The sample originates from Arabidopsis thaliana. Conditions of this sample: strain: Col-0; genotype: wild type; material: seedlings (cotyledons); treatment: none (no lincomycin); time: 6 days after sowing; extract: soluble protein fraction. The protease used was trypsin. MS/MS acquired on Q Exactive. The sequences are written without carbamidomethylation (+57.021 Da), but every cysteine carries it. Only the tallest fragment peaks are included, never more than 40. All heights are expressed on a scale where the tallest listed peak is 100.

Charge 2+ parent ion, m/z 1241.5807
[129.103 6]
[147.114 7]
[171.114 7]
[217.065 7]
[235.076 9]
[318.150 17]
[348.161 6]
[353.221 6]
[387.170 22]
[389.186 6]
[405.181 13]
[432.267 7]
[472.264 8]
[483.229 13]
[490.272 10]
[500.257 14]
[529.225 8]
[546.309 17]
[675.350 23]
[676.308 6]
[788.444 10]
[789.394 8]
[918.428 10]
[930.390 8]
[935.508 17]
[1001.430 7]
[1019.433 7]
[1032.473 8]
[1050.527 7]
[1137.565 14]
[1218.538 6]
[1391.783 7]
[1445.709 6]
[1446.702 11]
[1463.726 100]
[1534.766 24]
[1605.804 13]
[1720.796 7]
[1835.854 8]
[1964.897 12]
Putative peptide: GLM[Oxidation]SIEDDAAPTQSDFIENWVK
Match confidence: very high
Molecular formula: C108H164N26O39S
Bonds covered: 16 of 21
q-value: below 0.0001
Precursor neutral mass: 2481.147 Da
Order not shown by the fragments: G1-L2, P11-Q13, W20-V21
Matched peaks:
mz,ion
147.114,y1
432.267,y3
546.309,y4
675.350,y5
788.444,y6
935.508,y7
1050.527,y8
1137.565,y9
1463.726,y12
1534.766,y13
1605.804,y14
1835.854,y16
918.428,y16^2
1964.897,y17
171.114,b2
318.150,b3
405.181,b4
1019.433,b10
129.103,y1-H2O
1445.709,y12-H2O
1446.702,y12-NH3
387.170,b4-H2O
500.257,b5-H2O
930.390,b9-H2O
1001.430,b10-H2O
217.065,M[Oxidation]S-H2O internal
235.076,M[Oxidation]S internal
348.161,LM[Oxidation]S internal
529.225,PTQSD internal